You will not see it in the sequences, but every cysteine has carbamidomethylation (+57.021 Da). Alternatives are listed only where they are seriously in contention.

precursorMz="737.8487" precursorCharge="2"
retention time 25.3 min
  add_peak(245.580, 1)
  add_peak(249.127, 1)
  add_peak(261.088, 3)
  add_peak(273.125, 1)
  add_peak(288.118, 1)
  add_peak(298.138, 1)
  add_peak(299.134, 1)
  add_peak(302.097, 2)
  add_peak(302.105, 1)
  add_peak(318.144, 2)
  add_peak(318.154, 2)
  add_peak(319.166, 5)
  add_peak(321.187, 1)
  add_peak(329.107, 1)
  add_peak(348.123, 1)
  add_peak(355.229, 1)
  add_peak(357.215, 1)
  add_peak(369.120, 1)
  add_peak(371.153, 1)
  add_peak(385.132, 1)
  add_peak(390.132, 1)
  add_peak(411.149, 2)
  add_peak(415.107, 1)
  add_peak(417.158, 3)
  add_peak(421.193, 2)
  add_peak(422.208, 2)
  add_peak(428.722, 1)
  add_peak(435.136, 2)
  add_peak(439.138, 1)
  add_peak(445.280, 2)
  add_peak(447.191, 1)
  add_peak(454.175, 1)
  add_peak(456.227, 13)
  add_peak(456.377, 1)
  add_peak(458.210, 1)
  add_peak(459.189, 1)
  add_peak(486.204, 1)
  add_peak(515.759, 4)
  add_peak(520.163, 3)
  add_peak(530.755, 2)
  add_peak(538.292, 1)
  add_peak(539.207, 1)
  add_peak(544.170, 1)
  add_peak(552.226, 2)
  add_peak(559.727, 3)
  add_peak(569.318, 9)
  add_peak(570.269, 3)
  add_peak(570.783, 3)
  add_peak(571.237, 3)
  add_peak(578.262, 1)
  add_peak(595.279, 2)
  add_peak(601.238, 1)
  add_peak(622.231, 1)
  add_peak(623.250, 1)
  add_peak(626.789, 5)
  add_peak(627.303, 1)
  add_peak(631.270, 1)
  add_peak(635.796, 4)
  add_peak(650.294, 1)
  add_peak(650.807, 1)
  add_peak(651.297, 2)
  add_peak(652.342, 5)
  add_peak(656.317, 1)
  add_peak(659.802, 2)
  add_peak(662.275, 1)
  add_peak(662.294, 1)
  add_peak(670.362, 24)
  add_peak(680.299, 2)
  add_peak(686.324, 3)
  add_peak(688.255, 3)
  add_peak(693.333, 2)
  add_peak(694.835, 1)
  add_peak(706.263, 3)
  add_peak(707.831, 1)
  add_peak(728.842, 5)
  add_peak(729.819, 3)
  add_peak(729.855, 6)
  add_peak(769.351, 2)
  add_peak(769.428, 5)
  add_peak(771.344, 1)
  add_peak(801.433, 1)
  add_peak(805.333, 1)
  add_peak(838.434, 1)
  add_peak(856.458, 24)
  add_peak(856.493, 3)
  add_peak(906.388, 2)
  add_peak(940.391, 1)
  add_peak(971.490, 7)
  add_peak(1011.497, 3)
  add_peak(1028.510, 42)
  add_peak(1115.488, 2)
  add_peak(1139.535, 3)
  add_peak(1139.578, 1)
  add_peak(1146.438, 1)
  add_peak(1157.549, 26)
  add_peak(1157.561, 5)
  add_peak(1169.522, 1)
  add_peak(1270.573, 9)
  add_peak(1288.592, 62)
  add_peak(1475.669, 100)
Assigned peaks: 319.17 [y3], 456.23 [y4], 569.32 [y5], 670.36 [y6], 769.43 [y7], 856.46 [y8], 971.49 [y9], 1028.51 [y10], 1157.55 [y11], 1288.59 [y12], 318.14 [b3], 447.19 [b4], 706.26 [b7], 805.33 [b8], 906.39 [b9], 650.81 [b13(2+)], 652.34 [y6-H2O], 1011.50 [y10-NH3], 1139.54 [y11-H2O], 570.27 [y11-H2O(2+)], 1270.57 [y12-H2O], 635.80 [y12-H2O(2+)], 486.20 [b5-H2O], 601.24 [b6-H2O], 688.26 [b7-H2O], 728.84 [precursor-H2O(2+)], 261.09 [internal-ME], 302.10 [internal-EGD]
Match: SVMEGDSVTLHSGR, confident
Modifications: none; Intensity explained: 55%; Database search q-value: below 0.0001; Neutral mass: 1473.683 Da

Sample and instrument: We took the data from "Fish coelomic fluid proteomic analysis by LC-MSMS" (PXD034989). Digested with trypsin. The instrument was timsTOF Pro.